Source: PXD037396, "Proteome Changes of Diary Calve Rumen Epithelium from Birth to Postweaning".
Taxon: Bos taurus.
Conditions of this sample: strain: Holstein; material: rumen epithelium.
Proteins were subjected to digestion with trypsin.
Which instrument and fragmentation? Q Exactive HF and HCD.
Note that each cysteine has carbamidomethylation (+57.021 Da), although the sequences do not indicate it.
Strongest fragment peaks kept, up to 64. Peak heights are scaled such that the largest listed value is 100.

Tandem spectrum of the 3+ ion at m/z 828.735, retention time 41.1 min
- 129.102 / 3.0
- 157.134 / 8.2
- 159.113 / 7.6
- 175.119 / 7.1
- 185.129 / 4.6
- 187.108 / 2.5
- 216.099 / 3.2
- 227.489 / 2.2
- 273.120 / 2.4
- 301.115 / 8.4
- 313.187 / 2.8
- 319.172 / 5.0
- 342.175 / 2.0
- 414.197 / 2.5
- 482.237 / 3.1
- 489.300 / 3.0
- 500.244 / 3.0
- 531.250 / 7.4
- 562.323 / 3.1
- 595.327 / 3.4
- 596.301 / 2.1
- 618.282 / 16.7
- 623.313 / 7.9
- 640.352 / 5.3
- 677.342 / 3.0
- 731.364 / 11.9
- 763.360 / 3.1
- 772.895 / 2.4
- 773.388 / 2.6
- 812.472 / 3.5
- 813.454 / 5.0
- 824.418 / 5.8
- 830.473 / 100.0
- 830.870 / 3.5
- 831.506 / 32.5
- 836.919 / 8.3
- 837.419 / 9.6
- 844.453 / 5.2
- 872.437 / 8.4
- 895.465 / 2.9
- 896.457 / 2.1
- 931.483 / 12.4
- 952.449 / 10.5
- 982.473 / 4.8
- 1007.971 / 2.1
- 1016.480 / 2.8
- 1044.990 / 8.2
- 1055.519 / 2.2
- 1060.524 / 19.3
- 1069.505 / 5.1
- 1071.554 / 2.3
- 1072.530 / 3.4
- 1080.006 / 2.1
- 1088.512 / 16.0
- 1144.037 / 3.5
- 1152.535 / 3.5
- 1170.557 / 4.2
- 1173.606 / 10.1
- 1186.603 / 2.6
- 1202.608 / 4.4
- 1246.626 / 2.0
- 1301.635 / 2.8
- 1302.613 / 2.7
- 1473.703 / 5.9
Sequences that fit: {"LKDLNSQADSLM[+15.9949]T[-18.0106]SSAFDTSQVK": "very weak, 10%", "LKDLNSQAD[-18.0106]SLM[+15.9949]TSSAFDTSQVK": "very weak, 5%", "LKD[-18.0106]LNSQADSLM[+15.9949]TSSAFDTSQVK": "very weak, 5%"}
Measured neutral mass: 2483.183 Da
Fragment ions, assuming the first: y1-H2O (129.10) | y5 (562.32) | y6 (677.34) | y7 (824.42) | y8 (895.47) | y9 (982.47) | y19^2 (1007.97) | b10-NH3 (1055.52) | y10 (1069.51) | b10 (1072.53) | y11 (1152.54)